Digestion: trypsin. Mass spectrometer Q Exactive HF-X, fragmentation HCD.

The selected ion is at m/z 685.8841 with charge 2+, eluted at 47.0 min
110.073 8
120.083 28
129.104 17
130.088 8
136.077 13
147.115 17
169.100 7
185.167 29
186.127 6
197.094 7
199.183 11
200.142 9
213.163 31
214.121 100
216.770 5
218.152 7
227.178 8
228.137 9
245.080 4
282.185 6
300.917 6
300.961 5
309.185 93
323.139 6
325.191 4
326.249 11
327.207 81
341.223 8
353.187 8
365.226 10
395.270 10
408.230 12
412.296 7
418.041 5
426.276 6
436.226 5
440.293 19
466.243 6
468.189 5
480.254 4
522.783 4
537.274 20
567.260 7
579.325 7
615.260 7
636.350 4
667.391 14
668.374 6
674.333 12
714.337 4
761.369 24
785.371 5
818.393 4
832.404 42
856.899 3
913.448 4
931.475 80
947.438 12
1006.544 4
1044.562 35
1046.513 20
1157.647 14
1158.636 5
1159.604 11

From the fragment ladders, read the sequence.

Precursor (2+) at m/z 685.8841: neutral mass 1369.754 Da.

In the y series, reading runs from the C-terminus and begins at water plus a proton (19.018):
y1 147.115: +128.097 = K
y2 218.152: +71.037 = A
y3 365.226: +147.074 = F
y4 480.254: +115.028 = D
y5 537.274: +57.020 = G
y6 674.333: +137.059 = H
y7 761.369: +87.036 = S
y8 832.404: +71.035 = A
y9 931.475: +99.071 = V
y10 1044.562: +113.087 = L/I
y11 1157.647: +113.085 = L/I
What is left from the last y ion to MH+: 213.11 = tentatively G + R, or N + V, order unknown

We read the b series from the N-terminus, starting from a proton (1.007):
b2 214.121: +213.114 = tentatively G + R, or N + V, order unknown
b3 327.207: +113.086 = L/I
b4 440.293: +113.086 = L/I
b? 1006.544: +566.251 = an unassigned stretch
MH+ less water exceeds the last b ion by 346.21, corresponding to an unassigned stretch

That gives <gap 213.114>LLVASHGDFAK; these steps do not settle the rest. Leu and Ile weigh the same, so both are written L.

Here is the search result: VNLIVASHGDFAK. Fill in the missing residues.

213.114: VN, 213.111 by calculation
Total: 1369.735 Da calculated, 1369.754 Da from the precursor.

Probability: 99%
Assignments:
147.115  y(1) +K
218.152  y(2) +A
365.226  y(3) +F
480.254  y(4) +D
537.274  y(5) +G
674.333  y(6) +H
761.369  y(7) +S
832.404  y(8) +A
931.475  y(9) +V
466.243  y(9) 2+
1044.562  y(10) +I
522.783  y(10) 2+
1157.647  y(11) +L
579.325  y(11) 2+
636.350  y(12) 2+ +N
214.121  b(2) +VN
327.207  b(3) +L
440.293  b(4) +I
1006.544  b(10)
129.104  y(1)-H2O
130.088  y(1)-NH3
200.142  y(2)-H2O
197.094  b(2)-NH3
186.127  a(2)
412.296  a(4)
185.167  IV-CO internal
199.183  LI-CO internal
213.163  IV internal
227.178  LI internal
228.137  NL internal
326.249  LIV internal
341.223  NLI internal
110.073  Imm-H
120.083  Imm-F